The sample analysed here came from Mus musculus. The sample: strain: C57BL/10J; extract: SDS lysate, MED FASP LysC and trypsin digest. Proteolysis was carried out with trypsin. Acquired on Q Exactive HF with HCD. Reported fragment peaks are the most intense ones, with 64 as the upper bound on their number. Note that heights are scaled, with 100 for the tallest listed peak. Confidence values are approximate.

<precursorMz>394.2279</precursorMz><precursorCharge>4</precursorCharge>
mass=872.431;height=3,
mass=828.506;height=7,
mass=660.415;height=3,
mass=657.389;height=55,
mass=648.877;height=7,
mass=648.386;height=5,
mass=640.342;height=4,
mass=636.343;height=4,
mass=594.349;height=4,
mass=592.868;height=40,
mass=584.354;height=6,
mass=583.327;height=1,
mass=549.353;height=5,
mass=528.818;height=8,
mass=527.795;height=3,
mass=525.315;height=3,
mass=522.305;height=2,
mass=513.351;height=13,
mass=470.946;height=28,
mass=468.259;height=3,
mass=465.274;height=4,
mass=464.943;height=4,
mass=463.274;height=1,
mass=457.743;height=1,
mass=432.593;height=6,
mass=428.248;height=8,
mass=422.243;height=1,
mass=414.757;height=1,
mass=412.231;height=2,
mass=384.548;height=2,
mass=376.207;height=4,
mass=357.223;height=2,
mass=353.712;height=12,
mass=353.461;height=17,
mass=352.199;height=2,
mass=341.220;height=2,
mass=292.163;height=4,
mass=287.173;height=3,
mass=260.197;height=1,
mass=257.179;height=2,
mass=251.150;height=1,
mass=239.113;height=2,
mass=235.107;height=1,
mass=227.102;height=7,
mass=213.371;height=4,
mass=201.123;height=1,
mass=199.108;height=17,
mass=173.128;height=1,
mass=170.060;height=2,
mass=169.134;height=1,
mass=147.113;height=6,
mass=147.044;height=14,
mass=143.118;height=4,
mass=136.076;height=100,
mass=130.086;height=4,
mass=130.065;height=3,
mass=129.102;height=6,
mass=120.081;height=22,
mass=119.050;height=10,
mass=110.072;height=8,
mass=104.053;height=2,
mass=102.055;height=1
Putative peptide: YPESLRPAFPRLK - 0.99
Modified residues: none; Elemental formula: C74H116N20O18; Source protein: AP-3 complex subunit delta-1 (Ap3d1, O54774); Location: 177-189; Organism: Mus musculus; Observed mass: 1572.882 Da; Order not fixed by the main ion series: L5-R6, P7-A8, P10-R11
Annotation:
* 147.113 = y1
* 260.197 = y2
* 513.351 = y4
* 257.179 = y4++
* 660.415 = y5
* 828.506 = y7
* 414.757 = y7++
* 549.353 = y9++
* 592.868 = y10++
* 657.389 = y11++
* 470.946 = y12+++
* 353.461 = y12++++
* 457.743 = b8++
* 129.102 = y1-H2O
* 130.086 = y1-NH3
* 584.354 = y10-NH3++
* 648.386 = y11-H2O++
* 648.877 = y11-NH3++
* 173.128 = int. SL-CO
* 199.108 = int. PE-CO
* 201.123 = int. SL
* 227.102 = int. PE
* 357.223 = int. SLR
* 102.055 = imm. E
* 120.081 = imm. F
* 136.076 = imm. Y
* 353.712 = y12++++ 13C
Probable co-eluting peptide: AGLTHIITMDLHQK, 4+, precursor 395.22. Ions: y3 412.231, y4 525.315, y5 640.342, y7 872.431